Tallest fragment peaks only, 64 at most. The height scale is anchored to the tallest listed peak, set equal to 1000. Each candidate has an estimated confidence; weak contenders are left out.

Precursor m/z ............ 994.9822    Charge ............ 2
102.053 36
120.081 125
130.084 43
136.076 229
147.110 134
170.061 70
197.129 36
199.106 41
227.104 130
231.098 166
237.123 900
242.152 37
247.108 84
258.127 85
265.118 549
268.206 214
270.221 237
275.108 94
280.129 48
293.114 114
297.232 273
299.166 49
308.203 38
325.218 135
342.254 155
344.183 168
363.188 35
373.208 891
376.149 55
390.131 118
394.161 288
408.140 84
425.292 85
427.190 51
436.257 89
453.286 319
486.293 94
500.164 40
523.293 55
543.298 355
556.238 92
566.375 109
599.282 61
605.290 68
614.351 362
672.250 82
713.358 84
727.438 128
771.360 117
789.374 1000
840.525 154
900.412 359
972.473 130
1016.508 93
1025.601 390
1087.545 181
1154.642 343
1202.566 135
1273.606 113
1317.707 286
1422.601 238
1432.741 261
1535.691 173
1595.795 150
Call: TYEYDYEGQLLAGLPEK
Assignment confidence: very high
Runners-up: nothing close
Mods: none
Theoretical neutral mass: 1987.9415 Da
Error: +4.2 ppm
Explained intensity: 50%
Bonds covered: 12 of 16
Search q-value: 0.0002
Measured neutral mass: 1987.950 Da
Residues the ladder does not order: T1-Y2, G8-Q9, A12-G13, P15-E16
Fragment ions: 130.084 y1-17, 136.076 imm Y, 147.110 y1, 199.106 internal PE-28, 227.104 internal PE, 237.123 a2, 242.152 internal QL, 247.108 b2-18, 265.118 b2, 293.114 internal YE, 373.208 y3, 376.149 b3-18, 390.131 internal EYD-18, 394.161 b3, 408.140 internal EYD, 486.293 y4, 614.351 y6, 672.250 b5, 727.438 y7, 840.525 y8, 1025.601 y10, 1154.642 y11, 1317.707 y12, 1432.741 y13, 1595.795 y14

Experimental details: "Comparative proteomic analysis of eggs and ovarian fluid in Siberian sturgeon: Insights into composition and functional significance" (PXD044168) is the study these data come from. The sample comes from Acipenser baerii. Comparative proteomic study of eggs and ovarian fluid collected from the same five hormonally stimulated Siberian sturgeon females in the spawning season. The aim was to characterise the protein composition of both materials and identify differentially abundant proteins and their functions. Enzyme: trypsin. Run on Orbitrap Exploris 480.